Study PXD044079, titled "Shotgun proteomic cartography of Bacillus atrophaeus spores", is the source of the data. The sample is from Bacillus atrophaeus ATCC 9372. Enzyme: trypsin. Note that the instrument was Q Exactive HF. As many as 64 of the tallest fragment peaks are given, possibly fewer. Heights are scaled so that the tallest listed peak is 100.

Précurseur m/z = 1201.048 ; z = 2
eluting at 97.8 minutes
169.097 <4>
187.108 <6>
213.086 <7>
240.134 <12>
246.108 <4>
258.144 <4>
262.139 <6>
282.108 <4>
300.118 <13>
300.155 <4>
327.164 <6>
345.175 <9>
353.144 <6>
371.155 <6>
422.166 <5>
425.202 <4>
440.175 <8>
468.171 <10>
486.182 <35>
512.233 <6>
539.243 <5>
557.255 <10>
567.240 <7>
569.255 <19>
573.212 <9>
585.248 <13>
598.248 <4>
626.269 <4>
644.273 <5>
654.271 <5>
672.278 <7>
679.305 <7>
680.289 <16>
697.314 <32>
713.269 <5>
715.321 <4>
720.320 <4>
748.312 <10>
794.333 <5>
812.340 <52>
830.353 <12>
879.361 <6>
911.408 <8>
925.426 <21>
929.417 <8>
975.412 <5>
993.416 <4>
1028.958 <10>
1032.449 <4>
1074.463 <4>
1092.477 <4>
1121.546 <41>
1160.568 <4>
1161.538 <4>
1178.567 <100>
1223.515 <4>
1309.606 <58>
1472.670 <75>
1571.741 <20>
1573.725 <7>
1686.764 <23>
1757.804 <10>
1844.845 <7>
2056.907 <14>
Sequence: VSASPDSADVYMGPVIDQGSYDK
Assignment confidence: 99%
Lower-ranked matches: none in contention
Mods: none
Chemical formula: C103H157N25O39S
Calculated mass: 2400.0791 Da
Matched intensity: 85%
Cleavages seen: 18 of 22
Species: Bacillus atrophaeus
Observed mass: 2400.081 Da
Stretches of unproven order: V1-S2, P5-D6, P14-V15, D22-K23
Assignments:
ion	m/z
y11	1178.567
y13	1472.670
y12	1309.606
y7	812.340
y10	1121.546
int(PDSAD)	486.182
y6	697.314
y15	1686.764
y8	925.426
y14	1571.741
y5	569.255
y6-NH3	680.289
y19	2056.907
int(PDSADV)	585.248
int(SPD)	300.118
b9	830.353
b3-H2O	240.134
y19++	1028.958
y16	1757.804
b6	557.255
b4	345.175
b10-H2O	911.408
b10	929.417
y6-H2O	679.305
y17	1844.845
int(PD)	213.086
int(ASPD)	371.155
b2	187.108
y2	262.139
b4-H2O	327.164
y4	512.233
y7-H2O	794.333
b6-H2O	539.243
b8	715.321
b3	258.144
b2-H2O	169.097
y3	425.202
b11-H2O	1074.463
b11	1092.477
int(SAS)	246.108
y11-NH3	1161.538
int(SPD-H2O)	282.108
b12	1223.515